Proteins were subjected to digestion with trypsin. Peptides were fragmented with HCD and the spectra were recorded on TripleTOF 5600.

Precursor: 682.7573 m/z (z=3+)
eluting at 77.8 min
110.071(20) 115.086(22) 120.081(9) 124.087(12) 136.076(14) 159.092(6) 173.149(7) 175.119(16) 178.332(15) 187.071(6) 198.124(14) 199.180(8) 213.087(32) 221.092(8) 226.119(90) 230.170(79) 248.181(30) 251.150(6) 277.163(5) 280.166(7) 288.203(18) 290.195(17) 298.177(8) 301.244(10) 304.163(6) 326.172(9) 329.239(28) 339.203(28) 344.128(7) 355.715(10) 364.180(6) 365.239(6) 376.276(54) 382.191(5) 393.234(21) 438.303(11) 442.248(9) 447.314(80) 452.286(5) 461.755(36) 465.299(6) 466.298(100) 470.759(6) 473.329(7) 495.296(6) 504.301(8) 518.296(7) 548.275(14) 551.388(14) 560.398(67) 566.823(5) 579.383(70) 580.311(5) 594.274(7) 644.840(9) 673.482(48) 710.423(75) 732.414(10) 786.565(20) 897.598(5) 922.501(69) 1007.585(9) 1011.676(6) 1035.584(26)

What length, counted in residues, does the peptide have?
14 residues.

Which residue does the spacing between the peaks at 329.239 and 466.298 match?
The gap comes to 137.059. The residue that fits is histidine (H), residue mass 137.059.

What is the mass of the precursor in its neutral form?
2045.250 Da, the result of (m/z minus 1.00728) times 3.

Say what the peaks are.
[(376.276, "y1 +K[+229.1629]"), (447.314, "y2 +A"), (560.398, "y3 +L"), (673.482, "y4 +I"), (786.565, "y5 +I"), (1011.676, "y7 +PQ"), (329.239, "b1 +[+229.1629]-V"), (466.298, "b2 +H"), (579.383, "b3 +I"), (290.195, "b3^2"), (710.423, "b4 +M"), (355.715, "b4^2"), (922.501, "b6 +PD"), (461.755, "b6^2"), (1035.584, "b7 +I"), (518.296, "b7^2"), (566.823, "b8^2 +P"), (897.598, "y6-NH3"), (301.244, "a1"), (438.303, "a2"), (551.388, "a3"), (1007.585, "a7"), (198.124, "internal PQ-CO"), (213.087, "internal PD"), (226.119, "internal PQ"), (251.150, "internal HI"), (326.172, "internal PDI"), (339.203, "internal IPQ"), (344.128, "internal MPD"), (382.191, "internal HIM"), (452.286, "internal IPQI"), (110.071, "imm(H)"), (230.170, "tag ion")]

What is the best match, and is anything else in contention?
[+229.1629]-VHIMPDIPQIILAK[+229.1629]
Probability correct: 99%